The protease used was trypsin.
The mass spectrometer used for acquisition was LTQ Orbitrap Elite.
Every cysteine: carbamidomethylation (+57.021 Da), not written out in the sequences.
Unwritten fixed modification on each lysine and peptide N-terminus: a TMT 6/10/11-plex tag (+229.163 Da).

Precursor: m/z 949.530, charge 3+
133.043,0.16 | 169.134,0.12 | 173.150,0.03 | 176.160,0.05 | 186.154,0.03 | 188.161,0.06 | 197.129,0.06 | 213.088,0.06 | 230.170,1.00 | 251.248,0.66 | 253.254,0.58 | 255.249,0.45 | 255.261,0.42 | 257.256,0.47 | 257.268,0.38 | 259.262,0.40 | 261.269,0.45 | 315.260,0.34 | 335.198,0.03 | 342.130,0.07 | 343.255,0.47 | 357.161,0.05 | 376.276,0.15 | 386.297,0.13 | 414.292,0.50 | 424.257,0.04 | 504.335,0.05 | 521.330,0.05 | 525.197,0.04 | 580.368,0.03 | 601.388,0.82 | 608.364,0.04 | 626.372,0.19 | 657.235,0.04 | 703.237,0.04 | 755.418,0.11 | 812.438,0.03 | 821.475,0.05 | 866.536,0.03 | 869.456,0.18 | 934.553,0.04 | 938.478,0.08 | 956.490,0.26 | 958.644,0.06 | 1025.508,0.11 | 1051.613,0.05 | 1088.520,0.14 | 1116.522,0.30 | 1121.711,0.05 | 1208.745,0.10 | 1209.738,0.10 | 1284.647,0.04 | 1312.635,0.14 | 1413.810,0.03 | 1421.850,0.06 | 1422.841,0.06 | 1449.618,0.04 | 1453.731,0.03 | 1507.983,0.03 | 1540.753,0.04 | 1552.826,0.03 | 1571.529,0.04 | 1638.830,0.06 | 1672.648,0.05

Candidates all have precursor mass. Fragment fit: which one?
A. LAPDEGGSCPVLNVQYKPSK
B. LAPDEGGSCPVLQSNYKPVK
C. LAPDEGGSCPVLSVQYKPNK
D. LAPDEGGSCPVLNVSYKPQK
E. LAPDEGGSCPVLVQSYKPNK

D, peptide LAPDEGGSCPVLNVSYKPQK. Number of matched b and y ions: 13 for A, 11 for B, 11 for C, 17 for D and 11 for E.

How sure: 99%
Interpreted peaks:
tag ion 230.170
y3 601.388
b2 414.292
b1 343.255
a1 315.260
b9 1116.522
b8 956.490
b4 626.372
b7 869.456
imm. C(cam) 133.043
y1 376.276
a9 1088.520
b11 1312.635
a2 386.297
b5 755.418
y6 1208.745
b8-H2O 938.478
int PDE 342.130
y8 1421.850
y4 958.644
b14 1638.830
y5 1121.711
y2 504.335
int CPV 357.161
a11 1284.647
int PVLN 424.257
b4-H2O 608.364
b6 812.438